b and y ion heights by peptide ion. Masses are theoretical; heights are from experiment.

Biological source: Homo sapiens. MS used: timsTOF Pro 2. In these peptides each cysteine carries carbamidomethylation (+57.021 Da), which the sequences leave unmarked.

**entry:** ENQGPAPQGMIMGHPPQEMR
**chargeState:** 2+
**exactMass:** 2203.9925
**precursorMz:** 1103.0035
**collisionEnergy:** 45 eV
peak_mz, abundance, annotation
597.263, 0.277, b6
660.313, 0.938, y5
757.366, 1.000, y6
879.396, 0.857, b9
951.447, 0.812, y8
1123.520, 0.714, b11
$$$$

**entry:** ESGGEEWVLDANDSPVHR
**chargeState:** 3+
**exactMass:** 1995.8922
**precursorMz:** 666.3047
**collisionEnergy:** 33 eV
peak_mz, abundance, annotation
312.178, 0.549, y2
331.125, 0.498, b4
411.246, 0.190, y3
412.704, 0.586, y7++
460.167, 0.366, b5
505.736, 0.549, y9++
508.299, 0.798, y4
562.278, 0.527, y10++
589.210, 0.520, b6
595.331, 0.564, y5
611.812, 0.652, y11++
704.852, 1.000, y12++
710.358, 0.326, y6
769.373, 0.374, y13++
775.289, 0.242, b7
824.401, 0.322, y7
862.405, 0.718, y15++
874.358, 0.341, b8
890.916, 0.425, y16++
895.438, 0.385, y8
1010.465, 0.465, y9
1102.469, 0.322, b10
1123.549, 0.388, y10
1222.617, 0.249, y11
$$$$

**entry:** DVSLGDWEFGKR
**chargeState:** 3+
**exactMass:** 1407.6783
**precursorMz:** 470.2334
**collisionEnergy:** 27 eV
peak_mz, abundance, annotation
215.103, 0.593, b2
303.214, 0.168, y2
411.716, 0.557, y6++
469.230, 0.661, y7++
497.741, 0.925, y8++
507.304, 0.546, y4
554.283, 1.000, y9++
597.799, 0.586, y10++
636.346, 0.636, y5
822.426, 0.493, y6
937.453, 0.343, y7
994.474, 0.471, y8
$$$$

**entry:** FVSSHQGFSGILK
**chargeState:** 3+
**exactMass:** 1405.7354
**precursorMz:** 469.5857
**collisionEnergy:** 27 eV
peak_mz, abundance, annotation
260.197, 0.379, y2
373.281, 0.428, y3
489.227, 0.277, b9++
493.775, 0.972, y9++
517.334, 0.375, y5
537.291, 0.832, y10++
558.267, 0.575, b5
580.807, 1.000, y11++
630.341, 0.628, y12++
664.403, 0.312, y6
686.326, 0.288, b6
721.424, 0.530, y7
743.347, 0.351, b7
849.483, 0.347, y8
986.542, 0.193, y9
1034.469, 0.411, b10
1073.574, 0.344, y10
$$$$